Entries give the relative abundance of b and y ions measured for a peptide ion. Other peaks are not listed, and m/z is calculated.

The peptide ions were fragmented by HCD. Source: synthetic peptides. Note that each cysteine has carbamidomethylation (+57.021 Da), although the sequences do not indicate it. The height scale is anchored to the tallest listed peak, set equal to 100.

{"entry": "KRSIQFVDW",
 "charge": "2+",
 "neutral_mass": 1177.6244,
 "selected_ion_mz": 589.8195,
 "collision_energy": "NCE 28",
 "ms2": [[487.775, 100.0, "b8²⁺"], [320.124, 61.4, "y2"], [859.515, 56.9, "b7"], [974.542, 36.3, "b8"], [205.097, 26.9, "y1"], [430.261, 21.4, "b7²⁺"], [613.378, 20.5, "b5"], [760.446, 20.3, "b6"], [380.727, 13.5, "b6²⁺"], [485.319, 5.1, "b4"], [419.193, 3.6, "y3"], [566.261, 3.0, "y4"], [1050.537, 2.2, "y8"], [285.203, 1.9, "b2"], [694.320, 1.2, "y5"], [307.193, 0.9, "b5²⁺"]]}

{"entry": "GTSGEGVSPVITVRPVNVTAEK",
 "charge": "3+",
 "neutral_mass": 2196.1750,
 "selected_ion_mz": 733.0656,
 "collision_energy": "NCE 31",
 "ms2": [[805.467, 100.0, "y15²⁺"], [883.512, 67.7, "y17²⁺"], [761.951, 51.3, "y14²⁺"], [855.001, 17.3, "y16²⁺"], [976.544, 16.0, "y19²⁺"], [159.076, 13.1, "b2"], [147.113, 12.3, "y1"], [1020.060, 10.0, "y20²⁺"], [948.033, 9.8, "y18²⁺"], [347.193, 8.7, "y3"], [448.240, 7.9, "y4"], [276.155, 7.8, "y2"], [663.891, 5.6, "y12²⁺"], [1213.690, 5.4, "y11"], [857.473, 5.0, "y8"], [607.349, 4.4, "y11²⁺"], [432.173, 4.3, "b5"], [1522.895, 3.9, "y14"], [1326.774, 3.4, "y12"], [303.130, 3.0, "b4"], [588.262, 2.8, "b7"], [1013.574, 2.7, "y9"], [661.352, 2.3, "y6"], [713.425, 2.3, "y13²⁺"], [246.108, 2.0, "b3"], [1112.642, 1.7, "y10"], [1609.927, 1.6, "y15"], [547.309, 1.3, "y5"], [507.291, 1.3, "y9²⁺"], [489.194, 1.2, "b6"]]}

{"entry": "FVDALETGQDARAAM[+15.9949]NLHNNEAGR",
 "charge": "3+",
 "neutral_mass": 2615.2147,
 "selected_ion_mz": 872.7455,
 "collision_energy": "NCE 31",
 "ms2": [[362.171, 100.0, "b3"], [1093.008, 93.9, "b20²⁺"], [971.451, 74.5, "y18²⁺"], [1035.972, 73.8, "y19²⁺"], [1035.987, 73.8, "b19²⁺"], [433.208, 62.3, "b4"], [1185.546, 51.4, "y22²⁺"], [247.144, 51.2, "b2"], [920.927, 29.6, "y17²⁺"], [1092.514, 27.9, "y20²⁺"], [770.874, 27.7, "y14²⁺"], [1128.033, 27.5, "y21²⁺"], [797.365, 18.2, "y7"], [546.292, 15.1, "b5"], [660.306, 14.7, "y6"], [303.178, 14.1, "y3"], [892.416, 11.9, "y16²⁺"], [175.119, 11.5, "y1"], [399.186, 11.0, "y7²⁺"], [675.335, 8.6, "b6"], [833.404, 7.0, "b8"]]}

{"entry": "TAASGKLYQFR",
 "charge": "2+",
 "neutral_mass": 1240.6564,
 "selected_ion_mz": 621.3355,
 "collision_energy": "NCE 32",
 "ms2": [[173.092, 100.0, "b2"], [535.293, 94.6, "y9²⁺"], [726.393, 87.2, "y5"], [613.309, 82.1, "y4"], [998.542, 69.2, "y8"], [175.119, 68.2, "y1"], [911.510, 57.0, "y7"], [499.775, 55.5, "y8²⁺"], [1069.579, 47.7, "y9"], [570.812, 44.2, "y10²⁺"], [244.129, 33.4, "b3"], [450.246, 29.3, "y3"], [516.278, 17.7, "b6"], [322.187, 12.1, "y2"], [427.748, 11.9, "y6²⁺"], [331.161, 10.2, "b4"]]}

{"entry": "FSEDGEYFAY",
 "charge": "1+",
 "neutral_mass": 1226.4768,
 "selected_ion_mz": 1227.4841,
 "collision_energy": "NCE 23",
 "ms2": [[1046.410, 100.0, "b9"], [975.373, 75.7, "b8"], [828.305, 65.5, "b7"], [665.241, 31.6, "b6"], [563.250, 12.9, "y4"], [993.384, 6.8, "y8"], [479.177, 6.5, "b4"], [749.314, 6.1, "y6"], [864.341, 5.4, "y7"], [536.199, 2.8, "b5"], [400.187, 2.7, "y3"], [692.293, 2.4, "y5"], [253.118, 1.9, "y2"], [1080.416, 1.6, "y9"], [364.150, 1.5, "b3"], [235.108, 0.4, "b2"]]}

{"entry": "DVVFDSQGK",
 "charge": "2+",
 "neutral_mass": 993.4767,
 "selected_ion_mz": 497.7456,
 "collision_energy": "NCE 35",
 "ms2": [[215.103, 100.0, "b2"], [681.320, 95.9, "y6"], [780.389, 76.1, "y7"], [534.252, 52.6, "y5"], [419.225, 40.2, "y4"], [147.113, 32.5, "y1"], [204.134, 18.3, "y2"], [314.171, 14.9, "b3"], [332.193, 10.5, "y3"], [663.298, 4.2, "b6"], [390.698, 2.8, "y7²⁺"], [461.239, 1.7, "b4"]]}